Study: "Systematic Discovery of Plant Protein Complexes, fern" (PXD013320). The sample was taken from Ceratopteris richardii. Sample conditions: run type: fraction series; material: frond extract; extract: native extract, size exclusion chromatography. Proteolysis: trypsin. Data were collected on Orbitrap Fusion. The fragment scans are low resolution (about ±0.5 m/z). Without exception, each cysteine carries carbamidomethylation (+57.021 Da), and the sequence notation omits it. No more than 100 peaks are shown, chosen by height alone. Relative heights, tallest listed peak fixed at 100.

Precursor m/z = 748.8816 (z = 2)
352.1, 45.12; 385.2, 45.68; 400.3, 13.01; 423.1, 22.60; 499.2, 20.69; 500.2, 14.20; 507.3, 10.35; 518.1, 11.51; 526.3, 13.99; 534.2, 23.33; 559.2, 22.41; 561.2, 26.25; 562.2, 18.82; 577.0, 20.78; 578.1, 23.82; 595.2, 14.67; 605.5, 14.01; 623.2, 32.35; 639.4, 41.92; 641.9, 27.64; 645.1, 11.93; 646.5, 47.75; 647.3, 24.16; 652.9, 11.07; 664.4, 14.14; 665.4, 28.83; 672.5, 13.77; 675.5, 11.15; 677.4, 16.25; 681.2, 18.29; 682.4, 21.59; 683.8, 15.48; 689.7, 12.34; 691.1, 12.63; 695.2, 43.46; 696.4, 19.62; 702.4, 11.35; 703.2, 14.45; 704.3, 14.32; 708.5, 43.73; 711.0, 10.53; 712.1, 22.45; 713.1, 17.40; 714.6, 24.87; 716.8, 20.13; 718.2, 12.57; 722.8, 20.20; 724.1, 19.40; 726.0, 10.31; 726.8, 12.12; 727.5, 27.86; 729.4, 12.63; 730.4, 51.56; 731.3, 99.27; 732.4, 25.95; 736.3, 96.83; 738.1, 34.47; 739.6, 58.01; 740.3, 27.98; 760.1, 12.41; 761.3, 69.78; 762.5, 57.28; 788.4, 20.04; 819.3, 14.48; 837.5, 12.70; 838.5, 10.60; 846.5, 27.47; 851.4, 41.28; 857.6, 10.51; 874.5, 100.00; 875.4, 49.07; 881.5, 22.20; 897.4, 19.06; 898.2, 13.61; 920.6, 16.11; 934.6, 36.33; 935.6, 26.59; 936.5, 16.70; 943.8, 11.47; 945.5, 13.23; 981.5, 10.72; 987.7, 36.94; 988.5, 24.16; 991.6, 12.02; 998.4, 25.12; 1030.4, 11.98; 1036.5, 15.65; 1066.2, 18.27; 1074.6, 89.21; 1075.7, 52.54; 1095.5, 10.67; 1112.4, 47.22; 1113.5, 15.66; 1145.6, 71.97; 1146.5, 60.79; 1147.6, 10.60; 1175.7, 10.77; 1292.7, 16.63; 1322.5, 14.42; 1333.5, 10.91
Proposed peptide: M(ox)GFASLIDFNPIR (99%)
Modified residues: oxidation on M1
Molecular formula: C68H105N17O19S
Monoisotopic mass: 1495.7493 Da
Bond coverage: 10 of 12
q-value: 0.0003
Source protein: Galactokinase (KP509_07G078400, A0A8T2UGK8)
Location: 222-234
Order not shown by the fragments: P11-R13
Peak assignments: 385.2 = y3, 499.2 = y4, 646.5 = y5, 761.3 = y6, 874.5 = y7, 987.7 = y8, 1074.6 = y9, 1145.6 = y10, 1292.7 = y11, 675.5 = y12++, 352.1 = b3, 423.1 = b4, 623.2 = b6, 736.3 = b7, 851.4 = b8, 998.4 = b9, 1112.4 = b10, 739.6 = prec-H2O++, 647.3 = y5 M+1, 875.4 = y7 M+1, 988.5 = y8 M+1, 1075.7 = y9 M+1, 1113.5 = b10 M+1, 1146.5 = y10 M+1